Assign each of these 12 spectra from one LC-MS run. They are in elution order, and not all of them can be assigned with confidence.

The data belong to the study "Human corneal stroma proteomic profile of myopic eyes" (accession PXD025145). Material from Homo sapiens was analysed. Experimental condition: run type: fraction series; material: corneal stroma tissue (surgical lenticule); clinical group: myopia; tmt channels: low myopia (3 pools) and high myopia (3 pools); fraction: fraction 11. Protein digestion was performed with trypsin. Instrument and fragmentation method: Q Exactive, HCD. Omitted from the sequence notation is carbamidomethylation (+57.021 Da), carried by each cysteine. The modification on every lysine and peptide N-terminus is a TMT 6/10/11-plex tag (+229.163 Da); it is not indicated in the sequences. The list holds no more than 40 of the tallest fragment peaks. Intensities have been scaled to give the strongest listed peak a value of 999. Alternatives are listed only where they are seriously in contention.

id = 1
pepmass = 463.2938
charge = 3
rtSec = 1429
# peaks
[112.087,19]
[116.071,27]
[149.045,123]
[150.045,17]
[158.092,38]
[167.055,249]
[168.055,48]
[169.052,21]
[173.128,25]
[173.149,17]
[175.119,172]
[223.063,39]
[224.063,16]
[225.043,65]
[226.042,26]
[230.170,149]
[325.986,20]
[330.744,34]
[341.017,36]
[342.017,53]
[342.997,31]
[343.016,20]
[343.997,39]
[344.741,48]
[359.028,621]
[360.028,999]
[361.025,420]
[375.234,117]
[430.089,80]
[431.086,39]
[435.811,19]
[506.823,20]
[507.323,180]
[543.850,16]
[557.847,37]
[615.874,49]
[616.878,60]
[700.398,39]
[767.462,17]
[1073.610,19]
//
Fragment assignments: 112.087: R-NH3 immonium | 158.092: y1-NH3 | 175.119: y1 | 230.170: cleaved tag | 344.741: b2++ | 375.234: y3 | 507.323: b5++ | 557.847: b6++ | 700.398: y6
Best candidate: TKPLN[+0.9840]TVR
Chance of being right: 95%
Molecular formula: C56[13C]8H112N14[15N]2O17
Cleavages seen: 4 of 7
Organism: Homo sapiens

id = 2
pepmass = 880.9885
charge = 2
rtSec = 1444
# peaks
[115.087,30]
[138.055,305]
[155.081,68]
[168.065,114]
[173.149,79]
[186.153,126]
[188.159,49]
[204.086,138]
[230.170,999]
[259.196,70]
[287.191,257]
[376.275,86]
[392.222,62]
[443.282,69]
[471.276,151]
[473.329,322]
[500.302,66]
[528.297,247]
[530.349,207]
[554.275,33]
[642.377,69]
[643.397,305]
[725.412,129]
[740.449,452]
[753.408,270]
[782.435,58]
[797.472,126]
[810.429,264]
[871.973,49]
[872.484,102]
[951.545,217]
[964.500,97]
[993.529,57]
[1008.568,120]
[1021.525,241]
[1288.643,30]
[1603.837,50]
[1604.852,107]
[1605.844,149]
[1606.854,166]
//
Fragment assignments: 155.081: internal GP | 230.170: cleaved tag | 259.196: a1 | 287.191: b1 | 376.275: y1 | 443.282: a3 | 471.276: b3 | 473.329: y2 | 500.302: a4 | 528.297: b4 | 530.349: y3 | 643.397: y4 | 725.412: a6 | 740.449: y5 | 753.408: b6 | 782.435: a7 | 797.472: y6 | 810.429: b7 | 951.545: y8 | 964.500: b9 | 993.529: a10 | 1008.568: y9 | 1021.525: b10 | 1288.643: b13
Best candidate: GPSGPQGPGGPP[+15.9949]GPK
Chance of being right: 75%

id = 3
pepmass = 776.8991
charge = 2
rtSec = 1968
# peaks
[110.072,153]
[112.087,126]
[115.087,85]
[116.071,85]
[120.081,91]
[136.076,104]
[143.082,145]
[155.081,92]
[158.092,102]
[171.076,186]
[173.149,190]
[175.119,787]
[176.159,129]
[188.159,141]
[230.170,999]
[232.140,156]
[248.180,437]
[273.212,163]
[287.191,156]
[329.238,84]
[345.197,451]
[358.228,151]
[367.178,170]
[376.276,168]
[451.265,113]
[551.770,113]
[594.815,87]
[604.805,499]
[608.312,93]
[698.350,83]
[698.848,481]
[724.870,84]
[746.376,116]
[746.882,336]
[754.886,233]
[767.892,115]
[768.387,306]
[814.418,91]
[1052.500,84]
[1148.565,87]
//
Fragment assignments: 110.072: H immonium | 112.087: R-NH3 immonium | 136.076: Y immonium | 158.092: y1-NH3 | 175.119: y1 | 230.170: cleaved tag | 345.197: b1 | 451.265: y3 | 551.770: b8++ | 604.805: y10++ | 608.312: b9++ | 767.892: precursor-H2O++ | 768.387: precursor-NH3++
Best candidate: DIASTPHELYR with a sodium ion in place of a proton (+21.982 Da); the site is not settled
Chance of being right: 30%

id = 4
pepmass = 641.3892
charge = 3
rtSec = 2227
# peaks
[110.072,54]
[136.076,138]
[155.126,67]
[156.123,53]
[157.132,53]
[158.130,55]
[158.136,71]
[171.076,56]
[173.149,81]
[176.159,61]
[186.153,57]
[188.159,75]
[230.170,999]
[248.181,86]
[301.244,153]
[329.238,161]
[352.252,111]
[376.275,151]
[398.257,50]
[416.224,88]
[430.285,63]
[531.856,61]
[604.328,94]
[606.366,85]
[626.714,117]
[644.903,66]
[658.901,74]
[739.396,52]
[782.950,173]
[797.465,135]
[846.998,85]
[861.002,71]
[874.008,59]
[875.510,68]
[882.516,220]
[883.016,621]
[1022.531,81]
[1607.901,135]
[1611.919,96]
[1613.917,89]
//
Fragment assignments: 230.170: cleaved tag | 301.244: a1 | 329.238: b1 | 376.275: y1 | 430.285: b2 | 606.366: y3 | 658.901: b8++ | 797.465: y10++ | 1022.531: y7
Best candidate: VTIKPAPETEK with a sodium ion in place of a proton (+21.982 Da) (unlocalised)
Chance of being right: 90%
Organism: Homo sapiens

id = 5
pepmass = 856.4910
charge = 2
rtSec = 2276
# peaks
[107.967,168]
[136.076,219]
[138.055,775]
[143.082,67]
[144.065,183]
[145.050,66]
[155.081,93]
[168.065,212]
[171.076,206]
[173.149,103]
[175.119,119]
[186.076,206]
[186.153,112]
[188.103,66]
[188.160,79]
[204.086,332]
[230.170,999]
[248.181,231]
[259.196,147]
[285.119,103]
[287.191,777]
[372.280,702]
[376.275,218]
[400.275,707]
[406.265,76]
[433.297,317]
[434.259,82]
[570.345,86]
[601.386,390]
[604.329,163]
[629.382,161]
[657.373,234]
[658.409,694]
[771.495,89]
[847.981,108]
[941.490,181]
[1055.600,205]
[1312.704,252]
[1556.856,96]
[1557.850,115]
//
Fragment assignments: 143.082: internal P[+15.9949]G-CO | 155.081: internal GP | 171.076: internal P[+15.9949]G | 230.170: cleaved tag | 259.196: a1 | 285.119: internal P[+15.9949]GN | 287.191: b1 | 372.280: a2 | 376.275: y1 | 400.275: b2 | 433.297: y2 | 570.345: b4 | 601.386: y4 | 629.382: a5 | 657.373: b5 | 658.409: y5 | 771.495: y6 | 847.981: precursor-NH3++ | 941.490: b8 | 1055.600: y9 | 1312.704: y12
Best candidate: GLP[+15.9949]GSP[+15.9949]GNIGPAGK
Chance of being right: 75%

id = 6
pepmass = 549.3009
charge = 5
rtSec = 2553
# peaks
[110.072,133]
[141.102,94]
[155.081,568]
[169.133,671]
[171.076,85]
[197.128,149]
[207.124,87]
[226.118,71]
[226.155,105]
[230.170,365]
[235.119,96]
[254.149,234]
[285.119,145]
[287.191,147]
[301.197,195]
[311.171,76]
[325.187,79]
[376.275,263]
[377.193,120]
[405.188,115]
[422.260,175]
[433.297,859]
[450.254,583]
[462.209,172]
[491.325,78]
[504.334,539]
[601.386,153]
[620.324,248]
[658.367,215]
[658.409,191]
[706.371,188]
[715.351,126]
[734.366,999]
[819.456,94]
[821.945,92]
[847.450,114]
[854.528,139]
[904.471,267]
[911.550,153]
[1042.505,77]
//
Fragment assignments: 110.072: H immonium | 155.081: internal GP | 169.133: internal PV-CO | 171.076: internal P[+15.9949]G | 197.128: internal PV | 207.124: internal PH-CO | 226.118: internal GPA | 230.170: cleaved tag | 235.119: internal PH | 254.149: internal GPV | 285.119: internal P[+15.9949]GN | 287.191: b1 | 301.197: y4++ | 311.171: internal GPVG | 325.187: internal PVGA | 376.275: y1 | 405.188: internal P[+15.9949]GPH | 422.260: a2 | 433.297: y2 | 450.254: b2 | 462.209: internal P[+15.9949]GPHG | 504.334: y3 | 601.386: y4 | 620.324: b4 | 658.367: y12++ | 658.409: y5 | 706.371: a5 | 734.366: b5 | 819.456: a6 | 821.945: y17++ | 847.450: b6 | 854.528: y7 | 904.471: b7 | 911.550: y8
Best candidate: GYP[+15.9949]GNIGPVGAAGAP[+15.9949]GPHGPVGPAGK
Chance of being right: 65%

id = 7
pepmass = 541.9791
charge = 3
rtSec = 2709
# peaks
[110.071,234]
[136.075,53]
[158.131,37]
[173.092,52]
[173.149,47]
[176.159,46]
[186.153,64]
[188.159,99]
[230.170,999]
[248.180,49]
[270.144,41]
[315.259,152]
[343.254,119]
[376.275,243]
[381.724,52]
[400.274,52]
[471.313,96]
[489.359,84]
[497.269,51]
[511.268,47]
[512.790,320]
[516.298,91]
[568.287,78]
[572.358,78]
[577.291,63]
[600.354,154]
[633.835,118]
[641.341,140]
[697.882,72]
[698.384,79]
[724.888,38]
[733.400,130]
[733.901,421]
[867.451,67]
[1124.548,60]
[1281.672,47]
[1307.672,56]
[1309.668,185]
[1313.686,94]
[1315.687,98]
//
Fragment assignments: none
Best candidate: no confident match

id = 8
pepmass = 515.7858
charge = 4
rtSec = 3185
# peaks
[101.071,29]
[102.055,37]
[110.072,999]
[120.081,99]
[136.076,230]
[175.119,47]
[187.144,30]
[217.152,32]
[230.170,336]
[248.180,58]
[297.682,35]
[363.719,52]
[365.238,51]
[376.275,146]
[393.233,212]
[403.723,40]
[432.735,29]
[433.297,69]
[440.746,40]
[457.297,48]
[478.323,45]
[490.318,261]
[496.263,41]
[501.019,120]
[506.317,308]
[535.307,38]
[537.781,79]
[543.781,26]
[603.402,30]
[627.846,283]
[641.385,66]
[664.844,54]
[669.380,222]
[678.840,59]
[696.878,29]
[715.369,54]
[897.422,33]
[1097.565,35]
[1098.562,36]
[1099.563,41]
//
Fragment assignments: 101.071: Q immonium | 110.072: H immonium | 136.076: Y immonium | 217.152: y2++ | 230.170: cleaved tag | 365.238: a1 | 376.275: y1 | 393.233: b1 | 403.723: b4++ | 433.297: y2 | 478.323: a2 | 490.318: y3 | 496.263: b6++ | 506.317: b2 | 535.307: y8++ | 537.781: b7-H2O++ | 603.402: y4 | 627.846: y10++ | 641.385: a3 | 669.380: b3 | 678.840: b9++
Best candidate: YLYHGQTLETLGGK with a sodium ion in place of a proton (+21.982 Da) (unlocalised)
Chance of being right: 90%
Organism: Homo sapiens

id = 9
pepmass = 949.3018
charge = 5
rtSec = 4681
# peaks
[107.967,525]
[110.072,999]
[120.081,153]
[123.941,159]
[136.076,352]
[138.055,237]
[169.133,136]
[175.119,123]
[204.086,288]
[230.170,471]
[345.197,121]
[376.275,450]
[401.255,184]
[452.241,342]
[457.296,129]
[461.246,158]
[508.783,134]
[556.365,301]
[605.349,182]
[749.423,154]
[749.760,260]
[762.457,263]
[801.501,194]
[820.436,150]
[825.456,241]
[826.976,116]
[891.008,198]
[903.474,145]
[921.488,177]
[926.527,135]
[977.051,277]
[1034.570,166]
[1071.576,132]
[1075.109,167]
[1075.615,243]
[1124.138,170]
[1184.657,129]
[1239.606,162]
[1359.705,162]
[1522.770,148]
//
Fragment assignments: 110.072: H immonium | 120.081: F immonium | 136.076: Y immonium | 230.170: cleaved tag | 345.197: b1 | 376.275: y1 | 401.255: y5++ | 605.349: b3 | 749.423: y19+++ | 749.760: y19+++ isotope | 762.457: y12++ | 801.501: y5 | 820.436: b5 | 826.976: y13++ | 891.008: y14++ | 903.474: b6-H2O | 921.488: b6 | 926.527: y15++ | 977.051: y16++ | 1034.570: b7 | 1075.109: y18++ | 1075.615: y18++ isotope | 1239.606: b21-NH3++
Best candidate: DLFSQTLYTVSVSAVHDEGESPPVTAQETTRPVPAPTNLK as its M+2 isotope
Chance of being right: 90%
Molecular formula: C204[13C]8H337N51[15N]2O69
Cleavages seen: 14 of 39
Organism: Homo sapiens

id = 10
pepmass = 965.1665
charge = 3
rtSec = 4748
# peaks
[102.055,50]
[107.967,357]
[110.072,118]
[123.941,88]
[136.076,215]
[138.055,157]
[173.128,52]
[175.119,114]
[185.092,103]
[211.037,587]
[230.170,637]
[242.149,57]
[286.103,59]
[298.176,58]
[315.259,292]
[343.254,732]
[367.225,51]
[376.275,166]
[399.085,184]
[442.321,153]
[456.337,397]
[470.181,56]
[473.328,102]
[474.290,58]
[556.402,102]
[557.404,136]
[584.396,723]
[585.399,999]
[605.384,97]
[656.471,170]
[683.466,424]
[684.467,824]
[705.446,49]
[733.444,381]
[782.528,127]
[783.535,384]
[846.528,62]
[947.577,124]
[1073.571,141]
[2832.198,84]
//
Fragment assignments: 102.055: E immonium | 136.076: Y immonium | 175.119: y1 | 230.170: cleaved tag | 315.259: a1 | 343.254: b1 | 442.321: b2 | 605.384: b3 | 705.446: a4 | 733.444: b4 | 846.528: b5 | 947.577: b6 | 1073.571: y9-CH4SO
Best candidate: LVYQITTSSESLSDPSQLNLYM[+15.9949]R as its M+3 isotope
Chance of being right: 70%
Alternative assignments: LVYQITTSSESLSDP[+15.9949]SQLNLYMR as its M+3 isotope, probability 20%
Organism: Homo sapiens

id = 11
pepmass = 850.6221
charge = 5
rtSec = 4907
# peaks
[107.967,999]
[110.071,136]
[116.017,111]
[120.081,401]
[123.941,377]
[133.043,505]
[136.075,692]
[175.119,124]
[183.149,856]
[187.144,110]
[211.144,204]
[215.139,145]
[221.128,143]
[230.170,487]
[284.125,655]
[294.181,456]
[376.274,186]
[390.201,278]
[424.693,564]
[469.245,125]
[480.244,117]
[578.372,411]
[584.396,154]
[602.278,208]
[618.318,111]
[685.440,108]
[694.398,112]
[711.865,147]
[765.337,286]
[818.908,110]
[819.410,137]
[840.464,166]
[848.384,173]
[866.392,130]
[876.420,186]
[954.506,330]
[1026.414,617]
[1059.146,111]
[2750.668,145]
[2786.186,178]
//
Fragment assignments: 110.071: H immonium | 120.081: F immonium | 133.043: C(cam) immonium | 136.075: Y immonium | 230.170: cleaved tag | 284.125: internal PAD | 376.274: y1 | 390.201: b1 | 469.245: b2-H2O | 578.372: y3 | 602.278: b3 | 618.318: y9++ | 765.337: b4 | 818.908: y14++ | 819.410: y14++ isotope | 840.464: y5 | 848.384: b5-H2O | 866.392: b5 | 876.420: y15++ | 954.506: y6 | 1026.414: b6
Best candidate: CPDYTCPITFSSPADITILLDGSASVGSHNFDTTK as its M+3 isotope
Chance of being right: 90%
Molecular formula: C180[13C]8H291N43[15N]2O62S2
Cleavages seen: 12 of 34
Organism: Homo sapiens

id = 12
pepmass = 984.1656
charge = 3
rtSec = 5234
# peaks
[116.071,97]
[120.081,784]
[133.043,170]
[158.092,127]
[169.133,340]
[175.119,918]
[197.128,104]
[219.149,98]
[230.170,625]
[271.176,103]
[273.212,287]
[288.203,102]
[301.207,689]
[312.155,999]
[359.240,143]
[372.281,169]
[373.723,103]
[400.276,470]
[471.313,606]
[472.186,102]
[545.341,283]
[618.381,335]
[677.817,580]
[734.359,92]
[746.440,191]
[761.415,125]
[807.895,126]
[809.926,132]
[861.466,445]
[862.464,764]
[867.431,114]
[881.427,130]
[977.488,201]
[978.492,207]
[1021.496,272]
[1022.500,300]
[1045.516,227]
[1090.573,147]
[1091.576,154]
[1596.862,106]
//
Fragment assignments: 120.081: F immonium | 133.043: C(cam) immonium | 158.092: y1-NH3 | 169.133: internal PV-CO | 175.119: y1 | 197.128: internal PV | 230.170: cleaved tag | 271.176: y2-NH3 | 273.212: a1 | 288.203: y2 | 301.207: b1 | 359.240: y3 | 372.281: a2 | 400.276: b2 | 471.313: b3 | 472.186: internal DCPV | 545.341: y5 | 618.381: b4 | 746.440: b5 | 761.415: y7 | 861.466: b6 | 862.464: y8 | 867.431: y15++ | 977.488: y9 | 978.492: precursor-NH3+++ | 1021.496: b7 | 1022.500: b7 isotope | 1045.516: y18++ | 1090.573: y10 | 1091.576: y10 isotope | 1596.862: y14
Best candidate: AVAFQDCPVDLFFVLDTSESVALR and a sodium ion in place of a proton (+21.982 Da), position not fixed by the fragments
Chance of being right: 90%
Organism: Homo sapiens